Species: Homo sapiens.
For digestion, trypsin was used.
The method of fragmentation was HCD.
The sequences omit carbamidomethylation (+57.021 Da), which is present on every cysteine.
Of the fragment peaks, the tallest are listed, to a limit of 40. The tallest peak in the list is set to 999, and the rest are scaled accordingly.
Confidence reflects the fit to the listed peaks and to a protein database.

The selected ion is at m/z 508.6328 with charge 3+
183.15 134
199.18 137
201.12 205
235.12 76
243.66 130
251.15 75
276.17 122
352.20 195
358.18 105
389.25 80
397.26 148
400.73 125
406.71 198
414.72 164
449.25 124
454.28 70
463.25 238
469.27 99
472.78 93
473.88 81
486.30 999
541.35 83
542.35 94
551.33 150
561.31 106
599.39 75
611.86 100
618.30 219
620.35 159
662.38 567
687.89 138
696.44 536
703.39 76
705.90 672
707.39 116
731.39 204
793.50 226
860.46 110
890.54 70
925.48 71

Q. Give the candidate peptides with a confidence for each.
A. LSTCRLPPLPTIR, secure

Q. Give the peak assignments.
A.
| m/z | ion |
|---|---|
| 389.25 | y3 |
| 486.30 | y4 |
| 243.66 | y4(2+) |
| 599.39 | y5 |
| 696.44 | y6 |
| 793.50 | y7 |
| 397.26 | y7(2+) |
| 611.86 | y10(2+) |
| 662.38 | y11(2+) |
| 705.90 | y12(2+) |
| 201.12 | b2 |
| 618.30 | b5 |
| 731.39 | b6 |
| 414.72 | b7(2+) |
| 925.48 | b8 |
| 463.25 | b8(2+) |
| 469.27 | y4-17 |
| 703.39 | a6 |

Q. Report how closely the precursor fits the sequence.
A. Theoretical m/z = 508.6291, thus error = +7.3 ppm.

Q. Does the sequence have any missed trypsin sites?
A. The count is 1, after R5.